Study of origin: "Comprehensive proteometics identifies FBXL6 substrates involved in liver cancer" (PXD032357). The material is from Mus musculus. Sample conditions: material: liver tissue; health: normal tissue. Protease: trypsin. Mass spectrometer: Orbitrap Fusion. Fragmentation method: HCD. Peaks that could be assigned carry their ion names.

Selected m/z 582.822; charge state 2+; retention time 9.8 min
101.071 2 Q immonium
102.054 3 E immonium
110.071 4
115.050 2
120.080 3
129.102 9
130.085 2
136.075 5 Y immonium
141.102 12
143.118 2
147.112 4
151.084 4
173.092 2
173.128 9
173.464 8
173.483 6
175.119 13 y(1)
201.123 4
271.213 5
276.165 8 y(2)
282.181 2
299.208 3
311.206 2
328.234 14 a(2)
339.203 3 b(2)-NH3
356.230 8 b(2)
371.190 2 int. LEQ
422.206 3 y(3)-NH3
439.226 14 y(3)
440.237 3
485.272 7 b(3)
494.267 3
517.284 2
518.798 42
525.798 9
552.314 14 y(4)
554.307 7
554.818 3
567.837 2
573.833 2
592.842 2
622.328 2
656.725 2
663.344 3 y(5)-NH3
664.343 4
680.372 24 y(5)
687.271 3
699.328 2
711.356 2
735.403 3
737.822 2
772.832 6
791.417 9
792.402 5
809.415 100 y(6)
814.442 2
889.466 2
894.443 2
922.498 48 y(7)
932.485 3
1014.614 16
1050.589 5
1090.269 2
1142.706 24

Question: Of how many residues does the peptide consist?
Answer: Residue count: 8.

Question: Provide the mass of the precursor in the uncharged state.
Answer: Computed: 1163.629 Da. Method: (m/z − 1.00728) × 2.

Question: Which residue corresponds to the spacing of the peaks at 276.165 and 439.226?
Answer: A residue mass of 163.063, that of tyrosine (Y), matches the observed gap of 163.061.

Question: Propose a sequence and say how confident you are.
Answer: K[+114.0429]LEQLYTR
Estimated confidence: confident, 99%

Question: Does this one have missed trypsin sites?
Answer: Missed cleavages: none.

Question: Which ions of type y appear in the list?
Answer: y1, y2, y3, y4, y5, y6 and y7.

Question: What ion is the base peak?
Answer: m/z 809.415 corresponds to y(6), i.e. the last 6 residues (EQLYTR), charge 1+.

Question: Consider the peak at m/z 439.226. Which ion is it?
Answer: m/z 439.226, ion y(3), the last 3 residues (YTR), charge 1+.